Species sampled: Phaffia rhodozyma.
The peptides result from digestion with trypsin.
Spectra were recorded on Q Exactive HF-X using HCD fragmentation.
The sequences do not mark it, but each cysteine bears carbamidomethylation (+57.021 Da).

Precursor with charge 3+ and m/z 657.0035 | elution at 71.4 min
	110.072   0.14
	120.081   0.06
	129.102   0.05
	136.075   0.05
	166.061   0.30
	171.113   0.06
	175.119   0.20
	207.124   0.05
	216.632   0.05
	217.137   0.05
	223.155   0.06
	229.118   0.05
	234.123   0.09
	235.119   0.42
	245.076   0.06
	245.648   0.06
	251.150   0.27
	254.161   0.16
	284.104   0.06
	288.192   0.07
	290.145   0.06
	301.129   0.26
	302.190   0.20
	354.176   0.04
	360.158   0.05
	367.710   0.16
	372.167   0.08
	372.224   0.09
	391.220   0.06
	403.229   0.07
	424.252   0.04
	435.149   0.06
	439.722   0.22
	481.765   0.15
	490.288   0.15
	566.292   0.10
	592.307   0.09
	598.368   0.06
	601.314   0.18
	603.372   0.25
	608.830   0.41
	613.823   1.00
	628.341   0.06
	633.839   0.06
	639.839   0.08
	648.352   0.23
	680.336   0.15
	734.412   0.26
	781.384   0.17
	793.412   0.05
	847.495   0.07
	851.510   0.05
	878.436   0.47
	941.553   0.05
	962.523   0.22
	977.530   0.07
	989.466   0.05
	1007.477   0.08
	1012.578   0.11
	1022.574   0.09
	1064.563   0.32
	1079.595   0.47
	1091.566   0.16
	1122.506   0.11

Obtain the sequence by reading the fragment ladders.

Precursor m/z 657.0035, charge 3+, neutral mass 1967.989 Da.

y ions read from the C-terminal end; the starting point is water plus a proton (19.018):
y1 175.119: +156.101 = R
y2 290.145: +115.026 = D
y3 403.229: +113.084 = L/I
y4 566.292: +163.063 = Y
y5 680.336: +114.044 = N
y6 781.384: +101.048 = T
y7 878.436: +97.052 = P
y8 1007.477: +129.041 = E
y9 1122.506: +115.029 = D
Difference between MH+ and the last y ion: 846.49 = an unassigned stretch

The b-ion series, read from the N-terminus, with a start of 1.007 (one proton):
b2 254.161: +253.154 = maybe P + R; order not shown
b3 391.220: +137.059 = H
b4 490.288: +99.068 = V
b5 603.372: +113.084 = L/I
b6 734.412: +131.040 = M
b7 847.495: +113.083 = L/I
b8 962.523: +115.028 = D
b9 1091.566: +129.043 = E

Putting the steps together: (253.154 Da)HVLMLDEPTNYLDR. This is not a full sequence. L = Leu or Ile.

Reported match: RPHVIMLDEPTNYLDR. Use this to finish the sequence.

The gap of 253.154 is RP, calculated 253.154.
Whole peptide: calculated 1967.989 Da, measured 1967.989.

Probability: 99%
Explained peaks: 110.072: H immonium; 136.075: Y immonium; 175.119: y1; 207.124: int PH-CO; 229.118: int LD; 235.119: int PH; 245.076: int DE; 245.648: b4 2+; 254.161: b2; 290.145: y2; 302.190: b5 2+; 360.158: int MLD; 367.710: b6 2+; 391.220: b3; 403.229: y3; 424.252: b7 2+; 439.722: y7 2+; 481.765: b8 2+; 490.288: b4; 566.292: y4; 603.372: b5; 680.336: y5; 734.412: b6; 781.384: y6; 847.495: b7; 878.436: y7; 962.523: b8; 989.466: y8-H2O; 1007.477: y8; 1091.566: b9; 1122.506: y9